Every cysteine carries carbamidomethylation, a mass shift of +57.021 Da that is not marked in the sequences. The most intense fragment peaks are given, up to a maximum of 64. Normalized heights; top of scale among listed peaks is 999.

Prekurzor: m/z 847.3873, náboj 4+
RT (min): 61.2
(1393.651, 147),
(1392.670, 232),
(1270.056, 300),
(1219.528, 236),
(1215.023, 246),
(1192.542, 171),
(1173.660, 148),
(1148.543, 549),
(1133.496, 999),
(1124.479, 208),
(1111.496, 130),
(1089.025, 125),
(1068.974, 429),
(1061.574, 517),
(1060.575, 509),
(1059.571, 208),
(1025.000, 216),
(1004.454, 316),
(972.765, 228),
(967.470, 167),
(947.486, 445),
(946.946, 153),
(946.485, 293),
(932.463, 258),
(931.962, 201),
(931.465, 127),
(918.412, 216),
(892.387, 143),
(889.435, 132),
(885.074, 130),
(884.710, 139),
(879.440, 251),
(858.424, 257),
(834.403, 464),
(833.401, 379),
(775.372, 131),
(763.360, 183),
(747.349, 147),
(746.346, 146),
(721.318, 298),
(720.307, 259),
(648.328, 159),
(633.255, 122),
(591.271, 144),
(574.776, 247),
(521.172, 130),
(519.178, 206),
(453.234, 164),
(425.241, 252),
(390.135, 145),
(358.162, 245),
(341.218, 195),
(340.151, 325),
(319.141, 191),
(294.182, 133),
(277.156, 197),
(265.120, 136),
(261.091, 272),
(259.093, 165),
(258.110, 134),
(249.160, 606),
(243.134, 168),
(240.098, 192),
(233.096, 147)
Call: ELDIYTLTSESDSHHEHPFPGDGCTGPIFK (0.90)
PTMs: only the fixed ones
Calculated mass: 3385.5197 Da
Error: +0.1 ppm
Cleavages seen: 11 of 29
From protein: A-kinase anchor protein 13 (AKAP13, Q12802)
Species: Homo sapiens
Neutral mass: 3385.520 Da
Order not fixed by the main ion series: E1-L2, T6-L7, S9-E10, S11-H17, P18-F19, P20-D22, G23-I28, F29-K30
Marked peaks: b2 243.13, y2-17 277.16, y2 294.18, b3-18 340.15, b3 358.16, b4-18 453.23, y11^2 574.78, y8 879.44, y25^3 918.41, y26^3 972.77, y20^2 1111.50, y11 1148.54, y22^2 1219.53, y23^2 1270.06, y13 1392.67
Probably mixed in: MEEEILLLEDQNSK, charge 2, m/z 845.92; its peaks: b2 261.09, b3 390.14, b4 519.18, y5 591.27, y7 833.40, y8 946.49, y9 1059.57

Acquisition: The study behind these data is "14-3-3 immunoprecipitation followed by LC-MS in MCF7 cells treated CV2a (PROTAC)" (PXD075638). The sample analysed here came from Homo sapiens. Recorded for this sample: strain: MCF7; material: cells; extract: pan-14-3-3 immunoprecipitation. The proteins underwent trypsin digestion. Measured on Orbitrap Exploris 480 (HCD).